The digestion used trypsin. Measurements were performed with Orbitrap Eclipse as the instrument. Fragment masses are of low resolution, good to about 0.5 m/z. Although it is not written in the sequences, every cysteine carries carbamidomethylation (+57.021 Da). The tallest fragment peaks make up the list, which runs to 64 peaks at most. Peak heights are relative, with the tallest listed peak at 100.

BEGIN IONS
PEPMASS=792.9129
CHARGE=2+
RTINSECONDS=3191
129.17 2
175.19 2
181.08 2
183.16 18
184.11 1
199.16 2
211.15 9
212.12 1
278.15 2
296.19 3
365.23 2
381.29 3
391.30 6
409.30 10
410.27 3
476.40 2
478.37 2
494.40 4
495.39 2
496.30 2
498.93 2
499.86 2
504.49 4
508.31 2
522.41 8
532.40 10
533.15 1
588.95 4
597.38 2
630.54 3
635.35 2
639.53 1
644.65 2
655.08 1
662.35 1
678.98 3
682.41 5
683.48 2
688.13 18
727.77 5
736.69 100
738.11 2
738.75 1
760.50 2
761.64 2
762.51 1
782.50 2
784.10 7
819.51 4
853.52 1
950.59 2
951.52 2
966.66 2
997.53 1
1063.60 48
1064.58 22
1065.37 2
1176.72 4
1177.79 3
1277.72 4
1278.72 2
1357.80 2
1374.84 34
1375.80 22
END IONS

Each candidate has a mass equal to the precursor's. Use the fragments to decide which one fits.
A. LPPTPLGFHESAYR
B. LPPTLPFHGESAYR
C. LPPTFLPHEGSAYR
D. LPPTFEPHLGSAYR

B, sequence LPPTLPFHGESAYR. In terms of matched b and y ions, the counts are 13 for A, 17 for B, 14 for C and 12 for D.

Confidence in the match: high, 99%
Identified fragments: 175.19 (y1); 183.16 (a2); 211.15 (b2); 381.29 (a4); 409.30 (y3 or b4); 494.40 (a5); 496.30 (y4); 504.49 (b5-18); 522.41 (b5); 532.40 (y9^2+); 630.54 (y11-18^2+); 678.98 (y12-18^2+); 682.41 (y6); 683.48 (y6 13C); 688.13 (y12^2+); 736.69 (y13^2+); 784.10 (precursor-18^2+); 819.51 (y7); 966.66 (y8); 1063.60 (y9); 1064.58 (y9 13C); 1277.72 (y11); 1278.72 (y11 13C); 1357.80 (y12-17); 1374.84 (y12); 1375.80 (y12 13C)